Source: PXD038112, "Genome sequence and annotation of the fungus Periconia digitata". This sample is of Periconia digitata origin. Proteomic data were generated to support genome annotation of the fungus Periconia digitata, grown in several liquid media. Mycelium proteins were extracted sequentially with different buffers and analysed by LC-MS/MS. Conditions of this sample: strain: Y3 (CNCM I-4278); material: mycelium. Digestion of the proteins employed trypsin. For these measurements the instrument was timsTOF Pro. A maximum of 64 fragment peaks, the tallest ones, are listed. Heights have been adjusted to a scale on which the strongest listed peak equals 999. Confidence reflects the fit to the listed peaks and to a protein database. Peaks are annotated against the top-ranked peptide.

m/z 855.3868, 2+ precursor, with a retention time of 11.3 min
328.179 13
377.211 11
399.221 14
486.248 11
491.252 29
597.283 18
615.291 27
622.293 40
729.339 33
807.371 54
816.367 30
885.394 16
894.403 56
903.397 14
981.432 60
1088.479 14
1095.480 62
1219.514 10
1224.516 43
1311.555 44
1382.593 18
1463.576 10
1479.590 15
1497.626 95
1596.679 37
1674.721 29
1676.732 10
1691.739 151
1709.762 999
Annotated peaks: 377.211 y3 +TTR, 491.252 y4 +N, 622.293 y5 +M, 807.371 y7 +GQ, 894.403 y8 +S, 981.432 y9 +S, 1095.480 y10 +N, 1224.516 y11 +E, 1311.555 y12 +S, 1382.593 y13 +A, 1497.626 y14 +D, 1596.679 y15 +V, 328.179 b3 +IVD, 399.221 b4 +A, 486.248 b5 +S, 615.291 b6 +E, 729.339 b7 +N, 816.367 b8 +S, 903.397 b9 +S, 1088.479 b11 +GQ, 1219.514 b12 +M, 1479.590 y14-H2O, 597.283 b6-H2O, 885.394 b9-H2O, 1709.762 precursor
Best hit: IVDASENSSGQMNTTR 99%
Chemical formula: C66H112N22O29S | Explained intensity: 90% | Bond coverage: 12 of 15 | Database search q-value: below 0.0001 | Species: Periconia digitata | Measured neutral mass: 1708.759 Da